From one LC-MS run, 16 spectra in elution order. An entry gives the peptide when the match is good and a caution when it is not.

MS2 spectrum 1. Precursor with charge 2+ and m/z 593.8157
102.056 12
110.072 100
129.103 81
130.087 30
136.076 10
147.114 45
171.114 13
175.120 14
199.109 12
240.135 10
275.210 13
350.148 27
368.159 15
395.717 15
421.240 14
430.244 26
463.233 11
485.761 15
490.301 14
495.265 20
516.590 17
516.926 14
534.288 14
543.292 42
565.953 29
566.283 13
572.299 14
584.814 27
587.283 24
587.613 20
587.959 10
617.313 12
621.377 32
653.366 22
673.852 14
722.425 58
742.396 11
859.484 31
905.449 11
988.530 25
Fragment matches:
- 175.120: y(1) +R
- 621.377: y(5)
- 722.425: y(6) +T
- 859.484: y(7) +H
- 430.244: y(7)++
- 988.530: y(8) +E
- 543.292: y(9)++ +P
- 199.109: b(2) +TP
- 421.240: y(7)-H2O++
- 485.761: y(8)-H2O++
- 534.288: y(9)-H2O++
- 171.114: a(2)
- 584.814: p-H2O++
- 102.056: imm(E)
- 110.072: imm(H)
- 136.076: imm(Y)
Top hit: TPEHTGYLLR
Confidence: firm
PTMs: none
Theoretical neutral mass: 1185.6142 Da
Explained intensity: 48%
Looks chimeric with: ETHLM[+15.9949]MLDHYSQKK, 3+, precursor 592.95. Ions: y(1) 147.114, y(2) 275.210, b(3) 368.159, y(4) 490.301, y(5) 653.366, y(7) 905.449

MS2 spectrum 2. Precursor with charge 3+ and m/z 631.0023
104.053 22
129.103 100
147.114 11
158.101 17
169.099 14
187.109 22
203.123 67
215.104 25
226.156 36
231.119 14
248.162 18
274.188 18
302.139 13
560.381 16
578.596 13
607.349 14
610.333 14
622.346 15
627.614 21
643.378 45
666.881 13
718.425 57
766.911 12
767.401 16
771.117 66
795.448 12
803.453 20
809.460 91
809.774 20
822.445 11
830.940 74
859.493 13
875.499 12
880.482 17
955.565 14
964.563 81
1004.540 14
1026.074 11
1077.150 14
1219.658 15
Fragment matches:
- 147.114: y(1) +K
- 766.911: y(12)++
- 830.940: y(14)++ +GA
- 880.482: y(15)++ +V
- 231.119: b(2) +MV
- 129.103: y(1)-H2O
- 955.565: y(7)-H2O
- 203.123: a(2)
- 104.053: imm(M)
Top hit: MVGATTLDEYRKHIEK
Confidence: good
PTMs: none
Theoretical neutral mass: 1889.9669 Da
Explained intensity: 30%

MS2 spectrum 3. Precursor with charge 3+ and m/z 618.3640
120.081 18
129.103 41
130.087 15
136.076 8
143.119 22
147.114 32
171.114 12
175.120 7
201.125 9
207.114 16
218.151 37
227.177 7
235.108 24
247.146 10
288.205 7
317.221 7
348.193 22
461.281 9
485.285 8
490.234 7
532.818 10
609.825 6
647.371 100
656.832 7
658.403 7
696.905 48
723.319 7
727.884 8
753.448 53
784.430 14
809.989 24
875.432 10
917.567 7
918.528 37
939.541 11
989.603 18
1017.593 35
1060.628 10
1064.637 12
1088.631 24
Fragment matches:
- 175.120: y(1) +R
- 288.205: y(2) +I
- 939.541: y(8)
- 647.371: y(11)++ +PTR
- 696.905: y(12)++ +V
- 753.448: y(13)++ +L
- 809.989: y(14)++ +I
- 235.108: b(2) +AY
- 348.193: b(3) +I
- 461.281: b(4) +L
- 207.114: a(2)
- 227.177: int IL
- 136.076: imm(Y)
Top hit: AYILVPTRPPAEKEIR
Confidence: good
PTMs: none
Theoretical neutral mass: 1852.0571 Da
Explained intensity: 44%
Looks chimeric with: AVFIRAPYVAK, 2+, precursor 617.87. Ions: y(1) 147.114, b(2) 171.114, y(2) 218.151, y(3) 317.221, b(6) 658.403, y(8) 917.567, b(8) 918.528, b(9) 1017.593, y(9) 1064.637, b(10) 1088.631

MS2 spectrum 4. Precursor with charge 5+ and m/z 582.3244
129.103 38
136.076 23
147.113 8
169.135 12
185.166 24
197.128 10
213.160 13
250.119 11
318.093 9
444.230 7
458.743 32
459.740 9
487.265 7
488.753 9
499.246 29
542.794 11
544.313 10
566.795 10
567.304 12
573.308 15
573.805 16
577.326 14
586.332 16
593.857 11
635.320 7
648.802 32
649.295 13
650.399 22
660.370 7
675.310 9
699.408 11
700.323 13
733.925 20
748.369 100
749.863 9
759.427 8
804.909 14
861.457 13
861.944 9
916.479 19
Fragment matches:
- 147.113: y(1) +K
- 635.320: y(11)++
- 748.369: y(13)++ +PE
- 499.246: y(13)+++
- 804.909: y(14)++ +L
- 861.457: y(15)++ +L
- 213.160: b(2) +LV
- 544.313: b(11)++
- 593.857: b(12)++ +V
- 650.399: b(13)++ +L
- 129.103: y(1)-H2O
- 573.308: b(6)-H2O
- 759.427: b(8)-NH3
- 185.166: a(2)
- 169.135: int PV-CO
- 197.128: int PV
- 136.076: imm(Y)
Top hit: LVSPHGGKLTPVLLPESERADYMAKAK
Confidence: good
PTMs: none
Theoretical neutral mass: 2906.5688 Da
Explained intensity: 54%

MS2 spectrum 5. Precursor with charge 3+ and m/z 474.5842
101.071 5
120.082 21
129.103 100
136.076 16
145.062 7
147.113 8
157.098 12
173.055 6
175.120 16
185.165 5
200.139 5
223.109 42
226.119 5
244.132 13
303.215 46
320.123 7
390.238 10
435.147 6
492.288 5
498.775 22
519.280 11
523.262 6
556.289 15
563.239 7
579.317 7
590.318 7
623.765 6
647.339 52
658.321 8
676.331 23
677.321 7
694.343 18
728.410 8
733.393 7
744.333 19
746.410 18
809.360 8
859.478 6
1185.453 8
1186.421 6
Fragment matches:
- 147.113: y(1) +K
- 390.238: y(4) +SGV
- 519.280: y(5) +E
- 590.318: y(6) +A
- 647.339: y(7) +G
- 746.410: y(8) +V
- 859.478: y(9) +I
- 173.055: b(2) +DG
- 320.123: b(3) +F
- 435.147: b(4) +D
- 563.239: b(5) +K
- 676.331: b(6) +I
- 129.103: y(1)-H2O
- 658.321: b(6)-H2O
- 145.062: a(2)
- 226.119: int SGV-H2O
- 244.132: int SGV
- 120.082: imm(F)
Top hit: DGFDKIVGAESGVK
Confidence: firm
PTMs: none
Theoretical neutral mass: 1420.7198 Da
Explained intensity: 52%

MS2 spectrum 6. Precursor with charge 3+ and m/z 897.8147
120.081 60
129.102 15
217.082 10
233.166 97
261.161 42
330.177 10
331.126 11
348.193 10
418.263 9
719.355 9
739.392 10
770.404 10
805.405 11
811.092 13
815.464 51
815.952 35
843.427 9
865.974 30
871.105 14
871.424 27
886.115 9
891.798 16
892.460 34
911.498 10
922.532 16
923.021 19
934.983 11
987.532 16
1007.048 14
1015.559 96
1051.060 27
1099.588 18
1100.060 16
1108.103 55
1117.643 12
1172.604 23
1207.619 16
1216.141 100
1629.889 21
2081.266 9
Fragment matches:
- 418.263: y(4)
- 1629.889: y(14)
- 815.464: y(14)++
- 865.974: y(15)++ +T
- 922.532: y(16)++ +L
- 1015.559: y(18)++ +GE
- 1051.060: y(19)++ +A
- 1108.103: y(20)++ +N
- 1172.604: y(21)++ +E
- 1216.141: y(22)++ +S
- 811.092: y(22)+++
- 261.161: b(2) +FL
- 348.193: b(3) +S
- 129.102: y(1)-H2O
- 1007.048: y(18)-NH3++
- 1099.588: y(20)-NH3++
- 1207.619: y(22)-NH3++
- 330.177: b(3)-H2O
- 233.166: a(2)
- 891.798: p-H2O+++
- 217.082: int SE
- 331.126: int SEN
- 120.081: imm(F)
Top hit: FLSENAGELTPHQLKDVKEHLASK
Confidence: good
PTMs: none
Theoretical neutral mass: 2690.4028 Da
Explained intensity: 74%

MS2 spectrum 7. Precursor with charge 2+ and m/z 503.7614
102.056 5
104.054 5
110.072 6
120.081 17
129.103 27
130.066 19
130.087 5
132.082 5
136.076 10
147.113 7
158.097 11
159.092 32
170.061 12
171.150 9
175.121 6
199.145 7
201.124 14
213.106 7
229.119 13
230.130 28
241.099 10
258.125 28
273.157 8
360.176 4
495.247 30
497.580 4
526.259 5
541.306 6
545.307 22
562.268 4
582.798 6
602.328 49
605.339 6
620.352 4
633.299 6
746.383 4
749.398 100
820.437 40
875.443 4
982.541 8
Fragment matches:
- 175.121: y(1) +R
- 545.307: y(5)
- 273.157: y(5)++
- 602.328: y(6) +G
- 749.398: y(7) +F
- 820.437: y(8) +A
- 258.125: b(2) +WA
- 230.130: a(2)
- 495.247: p-NH3++
- 120.081: imm(F)
- 159.092: imm(W)
Top hit: WAFGPATTR
Confidence: firm
PTMs: none
Theoretical neutral mass: 1005.5032 Da
Explained intensity: 61%

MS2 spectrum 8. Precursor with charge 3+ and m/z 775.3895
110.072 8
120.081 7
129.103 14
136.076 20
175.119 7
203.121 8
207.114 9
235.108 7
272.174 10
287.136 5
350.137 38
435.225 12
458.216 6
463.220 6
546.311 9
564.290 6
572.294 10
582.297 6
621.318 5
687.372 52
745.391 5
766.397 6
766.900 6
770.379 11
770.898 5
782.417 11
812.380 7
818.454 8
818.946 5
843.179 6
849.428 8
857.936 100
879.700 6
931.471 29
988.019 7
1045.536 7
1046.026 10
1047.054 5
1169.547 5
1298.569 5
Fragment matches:
- 175.119: y(1) +R
- 546.311: y(5)
- 687.372: y(12)++
- 857.936: y(15)++ +PED
- 931.471: y(16)++ +F
- 988.019: y(17)++ +L
- 1045.536: y(18)++ +D
- 235.108: b(2) +YA
- 350.137: b(3) +D
- 463.220: b(4) +L
- 849.428: y(15)-NH3++
- 207.114: a(2)
- 435.225: a(4)
- 120.081: imm(F)
- 136.076: imm(Y)
Top hit: YADLFPEDPMKEVKDAGSRR
Confidence: good
PTMs: none
Theoretical neutral mass: 2323.1267 Da
Explained intensity: 64%

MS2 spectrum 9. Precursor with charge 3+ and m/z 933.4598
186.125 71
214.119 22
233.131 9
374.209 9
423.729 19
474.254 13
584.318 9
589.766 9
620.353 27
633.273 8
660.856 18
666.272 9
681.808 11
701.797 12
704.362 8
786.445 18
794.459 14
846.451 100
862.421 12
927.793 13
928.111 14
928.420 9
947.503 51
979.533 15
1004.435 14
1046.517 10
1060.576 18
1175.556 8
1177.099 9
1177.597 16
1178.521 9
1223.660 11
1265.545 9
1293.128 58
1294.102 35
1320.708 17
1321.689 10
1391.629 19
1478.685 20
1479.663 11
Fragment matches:
- 620.353: y(5)
- 846.451: y(7) +PE
- 423.729: y(7)++
- 947.503: y(8) +T
- 474.254: y(8)++
- 1060.576: y(9) +L
- 1223.660: y(10) +Y
- 1320.708: y(11) +P
- 660.856: y(11)++
- 704.362: y(12)++ +S
- 1293.128: y(22)++
- 862.421: y(22)+++
- 214.119: b(2) +NV
- 1046.517: b(9)
- 1175.556: b(10) +E
- 1391.629: b(12) +TD
- 1478.685: b(13) +S
- 186.125: a(2)
- 927.793: p-NH3+++
- 374.209: int PYL
Top hit: NVPSDRFMVETDSPYLTPEPYRGK
Confidence: good
PTMs: none
Theoretical neutral mass: 2797.3381 Da
Explained intensity: 68%

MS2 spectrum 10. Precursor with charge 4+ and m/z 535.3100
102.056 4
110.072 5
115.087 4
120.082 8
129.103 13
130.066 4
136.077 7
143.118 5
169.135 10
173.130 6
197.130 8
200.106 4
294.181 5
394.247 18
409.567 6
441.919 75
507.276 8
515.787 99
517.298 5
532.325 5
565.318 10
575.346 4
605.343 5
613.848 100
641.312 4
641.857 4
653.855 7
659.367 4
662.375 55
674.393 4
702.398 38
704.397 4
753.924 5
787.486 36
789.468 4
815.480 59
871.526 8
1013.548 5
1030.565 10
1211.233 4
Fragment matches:
- 575.346: y(4)
- 1030.565: y(8)
- 515.787: y(8)++
- 565.318: y(9)++ +V
- 613.848: y(10)++ +P
- 409.567: y(10)+++
- 662.375: y(11)++ +P
- 441.919: y(11)+++
- 702.398: b(6)
- 815.480: b(7) +L
- 1013.548: y(8)-NH3
- 507.276: y(8)-NH3++
- 653.855: y(11)-NH3++
- 787.486: a(7)
- 169.135: int PV-CO
- 197.130: int PV
- 294.181: int PPV
- 102.056: imm(E)
- 120.082: imm(F)
Top hit: FLREVGLPPVPQMVFRPR
Confidence: good
PTMs: none
Theoretical neutral mass: 2137.1983 Da
Explained intensity: 82%

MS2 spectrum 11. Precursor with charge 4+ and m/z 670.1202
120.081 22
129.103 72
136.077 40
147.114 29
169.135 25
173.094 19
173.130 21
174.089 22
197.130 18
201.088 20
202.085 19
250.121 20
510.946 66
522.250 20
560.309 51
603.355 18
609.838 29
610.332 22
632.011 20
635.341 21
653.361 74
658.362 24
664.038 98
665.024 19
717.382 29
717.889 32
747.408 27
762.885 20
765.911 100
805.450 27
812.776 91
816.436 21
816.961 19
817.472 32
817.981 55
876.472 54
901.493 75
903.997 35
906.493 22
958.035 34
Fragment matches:
- 560.309: y(11)++
- 609.838: y(12)++ +V
- 653.361: y(13)++ +S
- 717.382: y(14)++ +Q
- 765.911: y(15)++ +P
- 510.946: y(15)+++
- 816.436: y(16)++ +T
- 901.493: y(18)++ +GL
- 958.035: y(19)++ +I
- 747.408: y(22)+++ +MGH
- 812.776: y(24)+++ +PV
- 876.472: b(9)
- 906.493: b(19)-H2O++
- 169.135: int PV-CO
- 197.130: int PV
- 522.250: int PVMGH
- 635.341: int PVMGHI
- 120.081: imm(F)
- 717.889: y(14)++ iso1
Top hit: AGIPVMGHIGLTPQSVSALGGFRAQGR
Confidence: good
PTMs: none
Theoretical neutral mass: 2676.4282 Da
Explained intensity: 55%

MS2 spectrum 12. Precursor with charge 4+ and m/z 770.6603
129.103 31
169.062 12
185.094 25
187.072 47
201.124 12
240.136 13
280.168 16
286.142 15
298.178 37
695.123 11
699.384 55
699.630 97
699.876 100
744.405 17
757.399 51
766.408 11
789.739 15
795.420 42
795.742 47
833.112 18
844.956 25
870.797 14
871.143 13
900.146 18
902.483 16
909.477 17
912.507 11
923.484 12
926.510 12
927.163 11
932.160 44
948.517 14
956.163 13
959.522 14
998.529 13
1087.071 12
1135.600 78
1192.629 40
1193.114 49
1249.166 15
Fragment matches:
- 912.507: y(16)++
- 1087.071: y(19)++ +YDA
- 1135.600: y(20)++ +P
- 757.399: y(20)+++
- 1192.629: y(21)++ +N
- 795.420: y(21)+++
- 1249.166: y(22)++ +I
- 833.112: y(22)+++
- 870.797: y(23)+++ +I
- 932.160: y(25)+++ +PS
- 187.072: b(2) +EG
- 286.142: b(3) +V
- 129.103: y(1)-H2O
- 169.062: b(2)-H2O
- 766.408: p-NH3++++
- 280.168: int PSI-H2O
- 298.178: int PSI
Top hit: EGVPSIINPYDAHALEEAIRLRDKMGGK
Confidence: good
PTMs: none
Theoretical neutral mass: 3078.5921 Da
Explained intensity: 44%

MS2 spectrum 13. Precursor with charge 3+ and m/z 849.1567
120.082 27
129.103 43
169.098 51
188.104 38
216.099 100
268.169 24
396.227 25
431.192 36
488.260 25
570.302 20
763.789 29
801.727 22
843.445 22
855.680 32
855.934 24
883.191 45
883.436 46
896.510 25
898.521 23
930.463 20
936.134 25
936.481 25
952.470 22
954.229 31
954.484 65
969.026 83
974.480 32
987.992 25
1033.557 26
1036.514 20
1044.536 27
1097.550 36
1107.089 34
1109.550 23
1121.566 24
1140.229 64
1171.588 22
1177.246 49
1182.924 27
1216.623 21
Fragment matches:
- 570.302: y(5)
- 898.521: y(8) +VTK
- 896.510: b(8)
Top hit: ERVVDLLAPLADEIIVTKPNSPR
Confidence: tentative

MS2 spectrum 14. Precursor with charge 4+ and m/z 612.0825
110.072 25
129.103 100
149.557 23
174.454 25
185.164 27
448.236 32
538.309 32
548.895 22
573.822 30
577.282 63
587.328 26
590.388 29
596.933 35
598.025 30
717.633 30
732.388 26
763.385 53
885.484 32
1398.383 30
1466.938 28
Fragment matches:
- 448.236: y(4)
- 577.282: y(5) +E
- 763.385: y(7) +SV
- 885.484: b(16)++
Top hit: VREIAELKMKDLNAASVEAAMR
Confidence: tentative

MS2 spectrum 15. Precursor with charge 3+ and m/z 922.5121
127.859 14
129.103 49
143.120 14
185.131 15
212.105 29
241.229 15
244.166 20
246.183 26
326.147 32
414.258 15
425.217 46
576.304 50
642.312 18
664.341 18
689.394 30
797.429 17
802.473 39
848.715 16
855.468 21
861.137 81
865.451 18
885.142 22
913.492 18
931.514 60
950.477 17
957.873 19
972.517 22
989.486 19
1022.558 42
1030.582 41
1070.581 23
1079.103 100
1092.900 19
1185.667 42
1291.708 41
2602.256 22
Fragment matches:
- 246.183: y(2) +VK
- 576.304: y(5) +SQD
- 689.394: y(6) +I
- 802.473: y(7) +L
- 931.514: y(8) +E
- 1030.582: y(9) +V
- 1022.558: y(19)++
- 1079.103: y(20)++ +L
- 1185.667: y(22)++ +NV
- 861.137: y(24)+++ +PN
- 185.131: b(2) +LA
- 129.103: y(1)-H2O
- 913.492: y(8)-H2O
- 1070.581: y(20)-NH3++
- 212.105: int PN
- 326.147: int PNN
- 425.217: int PNNV
Top hit: LAPNNVLTSALKNVNDAVELISQDVK
Confidence: good
PTMs: none
Theoretical neutral mass: 2764.4971 Da
Explained intensity: 66%

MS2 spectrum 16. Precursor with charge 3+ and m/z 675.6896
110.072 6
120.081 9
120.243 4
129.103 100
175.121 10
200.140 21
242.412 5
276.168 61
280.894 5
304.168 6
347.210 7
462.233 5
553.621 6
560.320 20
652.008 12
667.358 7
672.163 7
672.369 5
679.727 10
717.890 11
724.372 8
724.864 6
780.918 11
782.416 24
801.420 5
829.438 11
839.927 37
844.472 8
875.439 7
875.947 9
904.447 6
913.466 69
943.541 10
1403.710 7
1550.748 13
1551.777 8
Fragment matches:
- 175.121: y(1) +R
- 276.168: y(2) +T
- 560.320: y(10)++
- 667.358: y(12)++ +VD
- 717.890: y(13)++ +T
- 782.416: y(14)++ +E
- 839.927: y(15)++ +D
- 913.466: y(16)++ +F
- 652.008: y(17)+++ +K
- 200.140: b(2) +AK
- 347.210: b(3) +F
- 462.233: b(4) +D
- 875.439: b(16)++
- 904.447: y(16)-H2O++
- 724.372: b(13)-NH3++
- 120.081: imm(F)
- 875.947: b(16)++ iso1
Top hit: AKFDETVDAAFRLGIDTR
Confidence: good
PTMs: none
Theoretical neutral mass: 2024.0327 Da
Explained intensity: 58%

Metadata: The sample analysed here came from Acididesulfobacillus acetoxydans. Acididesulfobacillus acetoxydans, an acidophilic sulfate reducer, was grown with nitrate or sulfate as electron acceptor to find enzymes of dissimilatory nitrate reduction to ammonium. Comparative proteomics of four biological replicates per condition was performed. The sample: strain: DSM 29876; material: cells; medium: anoxic basal medium with glycerol and yeast extract; time: mid-exponential phase; treatment: sulfate as electron acceptor (20 mM sulfate). Digested with trypsin. Spectra were recorded on Orbitrap Exploris 480 using HCD fragmentation.